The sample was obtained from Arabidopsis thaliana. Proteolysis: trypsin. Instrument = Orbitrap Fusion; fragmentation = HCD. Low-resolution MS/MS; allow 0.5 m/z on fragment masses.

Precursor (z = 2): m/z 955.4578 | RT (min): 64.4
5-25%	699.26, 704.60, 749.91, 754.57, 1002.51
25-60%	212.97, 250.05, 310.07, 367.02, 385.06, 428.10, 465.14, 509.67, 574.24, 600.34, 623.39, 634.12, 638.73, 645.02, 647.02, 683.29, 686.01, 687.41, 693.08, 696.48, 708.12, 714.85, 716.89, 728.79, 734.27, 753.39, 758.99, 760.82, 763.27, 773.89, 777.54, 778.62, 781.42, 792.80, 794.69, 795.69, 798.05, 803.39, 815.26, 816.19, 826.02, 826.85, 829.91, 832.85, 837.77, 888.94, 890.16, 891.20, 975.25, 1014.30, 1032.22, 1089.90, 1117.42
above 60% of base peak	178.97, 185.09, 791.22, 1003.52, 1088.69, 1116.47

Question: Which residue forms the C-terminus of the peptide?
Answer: Residue: cysteine (C).

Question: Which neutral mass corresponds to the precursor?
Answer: It comes to 1908.901 Da, via (m/z − 1.00728) × 2.

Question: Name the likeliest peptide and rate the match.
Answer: RVGDFSEVLIGGGSGSAAAC(+57.02) 99%

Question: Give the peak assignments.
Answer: 178.97 -> y1 | 1003.52 -> b9 | 791.22 -> b7 | 1116.47 -> b10 | 428.10 -> b4 | 250.05 -> y2 | 1117.42 -> b10 iso1

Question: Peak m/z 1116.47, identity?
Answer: m/z 1116.47 = b10; the first 10 residues (RVGDFSEVLI), charge 1+.

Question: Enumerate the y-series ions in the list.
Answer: y1 and y2.

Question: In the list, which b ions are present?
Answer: b4, b7, b9 and b10.

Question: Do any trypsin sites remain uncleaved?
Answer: Yes; the enzyme missed 1, after R1.